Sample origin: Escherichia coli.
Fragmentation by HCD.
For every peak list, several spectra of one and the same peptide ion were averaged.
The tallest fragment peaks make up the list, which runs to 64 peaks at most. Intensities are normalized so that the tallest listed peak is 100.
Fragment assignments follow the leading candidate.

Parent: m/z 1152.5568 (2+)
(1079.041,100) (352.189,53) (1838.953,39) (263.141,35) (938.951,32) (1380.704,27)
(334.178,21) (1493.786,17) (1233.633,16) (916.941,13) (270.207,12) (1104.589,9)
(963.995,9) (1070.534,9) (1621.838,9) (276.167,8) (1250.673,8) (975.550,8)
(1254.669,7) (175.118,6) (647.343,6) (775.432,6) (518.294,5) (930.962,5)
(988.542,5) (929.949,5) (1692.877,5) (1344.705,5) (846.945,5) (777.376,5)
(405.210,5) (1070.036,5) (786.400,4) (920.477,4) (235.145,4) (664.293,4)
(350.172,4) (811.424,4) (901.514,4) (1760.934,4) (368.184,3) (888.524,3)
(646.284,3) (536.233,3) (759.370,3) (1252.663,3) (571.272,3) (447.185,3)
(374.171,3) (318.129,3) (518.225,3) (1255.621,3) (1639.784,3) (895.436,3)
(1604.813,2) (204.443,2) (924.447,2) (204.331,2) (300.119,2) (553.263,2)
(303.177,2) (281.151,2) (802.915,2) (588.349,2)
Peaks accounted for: y1 +R = 175.118; y2 +T = 276.167; y3 +E = 405.210; y4 +I = 518.294; y5 +E = 647.343; y6 +K = 775.432; y7 +L = 888.524; y8 +S = 975.550; y9 +E = 1104.589; y10 +E = 1233.633; y11 +F = 1380.704; y12 +L = 1493.786; y13 +Q = 1621.838; y13++ = 811.424; y14 +A = 1692.877; y14++ = 846.945; y15++ +F = 920.477; y16++ +S = 963.995; y18++ +TE = 1079.041; y13-NH3 = 1604.813; y13-NH3++ = 802.915; y18-H2O++ = 1070.036; y18-NH3++ = 1070.534; b14-H2O = 1639.784; TES-H2O internal = 300.119; TES internal = 318.129
Possible identities:
1. M[Oxidation]TESFAQLFEESLKEIETR, probability 99%
Formula: C100H158N24O36S
Calculated monoisotopic mass: 2303.0991 Da
From protein: Small ribosomal subunit protein bS1 (rpsA, P0AG67)
Stretches of unproven order: T2-E3